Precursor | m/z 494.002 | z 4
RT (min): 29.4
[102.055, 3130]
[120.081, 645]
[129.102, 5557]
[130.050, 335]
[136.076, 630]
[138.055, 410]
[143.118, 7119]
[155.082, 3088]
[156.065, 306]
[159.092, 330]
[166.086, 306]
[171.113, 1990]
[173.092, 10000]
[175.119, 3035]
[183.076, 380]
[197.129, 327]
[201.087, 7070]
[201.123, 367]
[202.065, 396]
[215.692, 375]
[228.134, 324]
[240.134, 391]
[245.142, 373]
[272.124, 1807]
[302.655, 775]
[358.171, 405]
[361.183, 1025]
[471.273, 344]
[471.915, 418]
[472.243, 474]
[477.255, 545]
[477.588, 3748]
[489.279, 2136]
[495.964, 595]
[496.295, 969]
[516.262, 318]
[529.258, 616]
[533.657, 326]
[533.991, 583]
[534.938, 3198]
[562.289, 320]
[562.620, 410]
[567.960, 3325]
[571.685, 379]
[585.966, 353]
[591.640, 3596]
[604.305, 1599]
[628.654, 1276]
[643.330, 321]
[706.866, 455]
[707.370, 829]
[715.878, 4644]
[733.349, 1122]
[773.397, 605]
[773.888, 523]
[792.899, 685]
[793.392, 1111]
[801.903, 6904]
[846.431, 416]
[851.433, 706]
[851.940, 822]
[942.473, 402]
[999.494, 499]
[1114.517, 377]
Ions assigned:
173.092  a2
143.118  int AV-CO
201.087  b2
801.903  y13(2+)
715.878  y11(2+)
477.588  y11(3+)
591.640  y15(3+)
567.960  y14(3+)
534.938  y13(3+)
102.055  E immonium
175.119  y1
489.279  y4
171.113  int AV
272.124  b3
604.305  y5
733.349  y6
793.392  y13-NH3(2+)
361.183  y3
707.370  y11-NH3(2+)
851.940  y14(2+) iso1
302.655  y5(2+)
851.433  y14(2+)
792.899  y13-H2O(2+)
773.397  y12(2+)
846.431  y7
358.171  y6-H2O(2+)
942.473  y8-H2O
183.076  b2-H2O
245.142  y4(2+)
159.092  W immonium
228.134  int NI
Candidate peptides:
- AEAVGDWRKNIEDKADR (99%)
Mods: none
Theoretical neutral mass: 1971.9763 Da
Explained intensity: 76%
Bond coverage: 11 of 16
From protein: Troponin I (B9VJM2)
Residues whose order the peaks leave open: A1-E2, W7-N10, A15-D16

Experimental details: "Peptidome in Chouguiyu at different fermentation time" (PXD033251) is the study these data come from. Sample organism: Siniperca chuatsi. The study profiles the peptidome of Chouguiyu, a traditional fermented mandarin fish, after 0, 4 and 8 days of fermentation, with three samples per time point. It aims to identify ACE inhibitory peptides, their precursor proteins, and the microbes whose proteases may form them. Sample details: material: fermented fish (Chouguiyu); treatment: spontaneous fermentation; time: 8 days fermentation; extract: peptide extract (0.01 M HCl, ethanol deproteinised). Keep in mind that nobody digested this sample with a protease before measuring it. Run on Q Exactive HF, fragmented with HCD.